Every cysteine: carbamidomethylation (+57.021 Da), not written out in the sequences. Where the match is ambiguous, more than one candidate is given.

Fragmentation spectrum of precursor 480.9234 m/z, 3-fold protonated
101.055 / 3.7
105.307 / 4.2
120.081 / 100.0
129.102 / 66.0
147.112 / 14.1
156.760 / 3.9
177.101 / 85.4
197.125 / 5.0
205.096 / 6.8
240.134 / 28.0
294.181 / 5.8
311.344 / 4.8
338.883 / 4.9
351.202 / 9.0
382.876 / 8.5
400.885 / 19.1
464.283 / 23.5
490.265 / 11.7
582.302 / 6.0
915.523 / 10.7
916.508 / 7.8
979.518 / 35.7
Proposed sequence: GFEKPGM[+15.9949]TLIGFK (confident)
PTMs: oxidation on M7 | Calculated mass: 1439.7483 Da | Precursor mass error: +0.1 ppm | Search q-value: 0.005
Assignments: y_1 at 147.112, y_2 at 294.181, y_3 at 351.202, y_4 at 464.283, y_9 at 979.518, y_9^2 at 490.265, b_2 at 205.096, y_1-H2O at 129.102, y_9-CH4SO at 915.523, a_2 at 177.101, F immonium at 120.081

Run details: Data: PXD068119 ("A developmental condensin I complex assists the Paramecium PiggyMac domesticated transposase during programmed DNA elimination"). Origin (species): Paramecium tetraurelia. Proximity-labelled proteins separated in gel; plugs destained, reduced (DTT), alkylated (IAA), trypsin digested, ZipTip desalted; nano-LC C18 98-min gradient on Q Exactive Plus, positive mode, Top20 HCD DDA. For digestion, trypsin was used.